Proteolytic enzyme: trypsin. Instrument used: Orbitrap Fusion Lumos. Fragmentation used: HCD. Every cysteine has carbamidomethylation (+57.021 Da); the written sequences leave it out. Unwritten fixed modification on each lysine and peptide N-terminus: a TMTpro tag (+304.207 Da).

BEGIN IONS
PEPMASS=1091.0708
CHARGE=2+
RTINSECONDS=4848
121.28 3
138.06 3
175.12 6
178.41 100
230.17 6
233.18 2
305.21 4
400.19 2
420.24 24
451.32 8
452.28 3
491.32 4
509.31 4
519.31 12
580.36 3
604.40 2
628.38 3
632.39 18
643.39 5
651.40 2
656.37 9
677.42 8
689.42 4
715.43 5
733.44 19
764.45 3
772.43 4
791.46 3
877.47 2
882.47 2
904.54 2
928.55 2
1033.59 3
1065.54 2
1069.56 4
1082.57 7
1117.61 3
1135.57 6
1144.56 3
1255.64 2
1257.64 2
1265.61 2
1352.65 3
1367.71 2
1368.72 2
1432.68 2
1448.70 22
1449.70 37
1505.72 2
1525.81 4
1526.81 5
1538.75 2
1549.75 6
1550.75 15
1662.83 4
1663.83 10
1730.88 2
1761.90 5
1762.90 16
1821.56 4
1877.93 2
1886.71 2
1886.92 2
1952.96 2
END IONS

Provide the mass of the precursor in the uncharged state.
A neutral mass of 2180.127 Da follows from (m/z − 1.00728) × 2.

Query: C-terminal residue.
Arginine (R).

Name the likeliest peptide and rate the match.
DVLTPSEAYEELLNQR, near certain, 99%

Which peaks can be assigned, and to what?
ion	m/z
y12 M+1	1449.70
b1	420.24
y12	1448.70
b4	733.44
b3	632.39
b2	519.31
y9	1135.57
y13	1549.75
y1	175.12
y5	643.39
b4-H2O	715.43
y15	1761.90
y14	1662.83
y6	772.43
cleaved tag	305.21
a2	491.32
b8	1117.61
y3-NH3	400.19
a3	604.40
b11	1538.75

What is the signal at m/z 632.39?
m/z 632.39 is labelled b3, which refers to the first 3 residues (DVL), charge 1+.